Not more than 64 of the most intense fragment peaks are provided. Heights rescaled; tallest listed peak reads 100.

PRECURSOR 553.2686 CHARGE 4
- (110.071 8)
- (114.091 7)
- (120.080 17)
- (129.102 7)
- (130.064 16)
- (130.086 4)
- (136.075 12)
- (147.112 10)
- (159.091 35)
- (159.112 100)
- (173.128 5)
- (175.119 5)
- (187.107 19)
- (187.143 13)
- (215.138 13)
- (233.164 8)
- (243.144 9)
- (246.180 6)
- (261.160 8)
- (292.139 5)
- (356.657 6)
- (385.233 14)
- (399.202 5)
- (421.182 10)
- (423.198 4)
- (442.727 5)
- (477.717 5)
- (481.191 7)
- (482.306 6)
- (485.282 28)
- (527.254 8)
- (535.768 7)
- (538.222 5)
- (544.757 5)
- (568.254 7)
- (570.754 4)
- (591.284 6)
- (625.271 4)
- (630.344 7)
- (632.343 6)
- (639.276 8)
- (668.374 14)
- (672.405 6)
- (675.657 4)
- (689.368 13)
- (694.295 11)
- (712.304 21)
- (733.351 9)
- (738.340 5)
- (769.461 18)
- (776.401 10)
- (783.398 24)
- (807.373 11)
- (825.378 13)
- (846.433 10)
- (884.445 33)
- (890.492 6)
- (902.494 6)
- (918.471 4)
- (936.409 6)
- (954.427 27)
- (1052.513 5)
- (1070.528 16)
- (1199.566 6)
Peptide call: SVPGHEFGSIEWTDGEHVVK
Confidence: 99%
PTMs: none
Molecular formula: C99H144N26O32
Calculated mass: 2209.0440 Da
Intensity explained: 50%
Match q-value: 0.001
Observed mass: 2209.045 Da
Ion assignments:
m/z 147.11: y(1)
m/z 246.18: y(2)
m/z 173.13: y(3)++
m/z 482.31: y(4)
m/z 668.37: y(6)
m/z 783.40: y(7)
m/z 884.45: y(8)
m/z 442.73: y(8)++
m/z 1070.53: y(9)
m/z 535.77: y(9)++
m/z 1199.57: y(10)
m/z 187.11: b(2)
m/z 129.10: y(1)-H2O
m/z 130.09: y(1)-NH3
m/z 1052.51: y(9)-H2O
m/z 527.25: y(9)-NH3++
m/z 591.28: y(10)-H2O++
m/z 159.11: a(2)
m/z 292.14: int(PGH)
m/z 421.18: int(PGHE)
m/z 423.20: int(GEHV)
m/z 568.25: int(PGHEF)
m/z 625.27: int(PGHEFG)
m/z 110.07: imm H
m/z 120.08: imm F
m/z 159.09: imm W

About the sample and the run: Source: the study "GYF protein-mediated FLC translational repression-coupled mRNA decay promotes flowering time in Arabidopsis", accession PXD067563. organism=Arabidopsis thaliana. The digest was prepared with trypsin. Recorded with HCD fragmentation (instrument: Orbitrap Eclipse).